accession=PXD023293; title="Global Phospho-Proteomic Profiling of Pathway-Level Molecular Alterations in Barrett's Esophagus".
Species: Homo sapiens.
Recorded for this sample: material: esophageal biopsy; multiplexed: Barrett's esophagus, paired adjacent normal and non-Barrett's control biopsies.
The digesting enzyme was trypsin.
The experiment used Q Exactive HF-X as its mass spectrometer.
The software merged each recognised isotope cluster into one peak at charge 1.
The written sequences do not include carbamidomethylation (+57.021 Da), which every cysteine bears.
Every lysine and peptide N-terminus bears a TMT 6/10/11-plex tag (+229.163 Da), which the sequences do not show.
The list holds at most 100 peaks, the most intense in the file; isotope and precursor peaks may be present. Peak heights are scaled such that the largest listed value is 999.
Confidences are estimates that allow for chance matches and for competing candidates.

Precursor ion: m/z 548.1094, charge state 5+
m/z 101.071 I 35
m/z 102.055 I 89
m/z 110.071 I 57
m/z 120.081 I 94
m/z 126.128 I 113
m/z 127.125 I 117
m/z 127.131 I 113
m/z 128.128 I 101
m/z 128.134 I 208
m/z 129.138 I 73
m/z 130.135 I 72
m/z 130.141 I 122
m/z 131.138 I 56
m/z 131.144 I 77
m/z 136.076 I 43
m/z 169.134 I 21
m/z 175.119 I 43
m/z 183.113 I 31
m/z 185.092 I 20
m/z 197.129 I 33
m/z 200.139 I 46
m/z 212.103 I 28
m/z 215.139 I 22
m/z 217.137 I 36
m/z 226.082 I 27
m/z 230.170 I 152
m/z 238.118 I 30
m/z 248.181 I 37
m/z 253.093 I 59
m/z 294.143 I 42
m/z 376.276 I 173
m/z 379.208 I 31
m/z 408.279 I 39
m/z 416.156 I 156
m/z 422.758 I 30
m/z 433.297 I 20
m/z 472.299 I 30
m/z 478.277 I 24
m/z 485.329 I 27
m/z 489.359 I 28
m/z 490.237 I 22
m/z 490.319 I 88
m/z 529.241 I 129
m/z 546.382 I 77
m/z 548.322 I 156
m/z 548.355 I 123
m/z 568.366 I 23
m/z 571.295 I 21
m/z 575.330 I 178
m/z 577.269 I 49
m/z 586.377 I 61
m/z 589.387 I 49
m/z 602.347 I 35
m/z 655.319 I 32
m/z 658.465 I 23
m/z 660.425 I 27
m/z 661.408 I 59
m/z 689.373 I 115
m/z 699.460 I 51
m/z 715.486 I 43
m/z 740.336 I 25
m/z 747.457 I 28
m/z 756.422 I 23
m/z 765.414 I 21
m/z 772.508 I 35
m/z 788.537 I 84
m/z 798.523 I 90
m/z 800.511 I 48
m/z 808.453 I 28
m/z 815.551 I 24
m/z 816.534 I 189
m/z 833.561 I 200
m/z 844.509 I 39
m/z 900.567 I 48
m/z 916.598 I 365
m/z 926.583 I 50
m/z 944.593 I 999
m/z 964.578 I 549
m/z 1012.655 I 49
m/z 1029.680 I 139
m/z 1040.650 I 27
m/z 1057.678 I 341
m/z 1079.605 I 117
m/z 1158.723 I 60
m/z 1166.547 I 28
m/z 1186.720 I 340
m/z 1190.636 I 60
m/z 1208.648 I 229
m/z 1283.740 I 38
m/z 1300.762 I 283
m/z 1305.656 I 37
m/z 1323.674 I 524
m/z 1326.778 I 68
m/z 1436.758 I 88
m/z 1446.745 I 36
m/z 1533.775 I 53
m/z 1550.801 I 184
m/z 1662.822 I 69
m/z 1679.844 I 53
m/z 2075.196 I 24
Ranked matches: {"KAGTQIENIDEDFRDGLK": "secure, 99%"}
Modifications: only the fixed ones
Molecular formula: C111[13C]12H201N28[15N]3O38
Intensity explained: 71%
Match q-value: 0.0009
Organism: Homo sapiens
Fragment annotation:
ion	m/z
b_5	944.593
y_6	964.578
y_9	1323.674
a_5	916.598
b_6	1057.678
b_7	1186.720
b_8	1300.762
y_8	1208.648
reporter ion	128.134
b_4	816.534
y_11	1550.801
y_1	376.276
cleaved tag	230.170
a_6	1029.680
reporter ion	130.141
y_7	1079.605
reporter ion	127.125
reporter ion	127.131
reporter ion	126.128
reporter ion	128.128
imm(F)	120.081
b_4-H2O	798.523
imm(E)	102.055
y_10	1436.758
a_4	788.537
y_3	546.382
reporter ion	131.144
reporter ion	129.138
reporter ion	130.135
y_12-NH3	1662.822
a_7	1158.723
y_8-H2O	1190.636
y_4	661.408
reporter ion	131.138
y_12	1679.844
y_11-NH3	1533.775
b_5-H2O	926.583
b_3	715.486
b_8-NH3	1283.740
y_9-H2O	1305.656
imm(Q)	101.071
y_2	489.359
b_6-NH3	1040.650
b_2	658.465
b_10-NH3 2+	756.422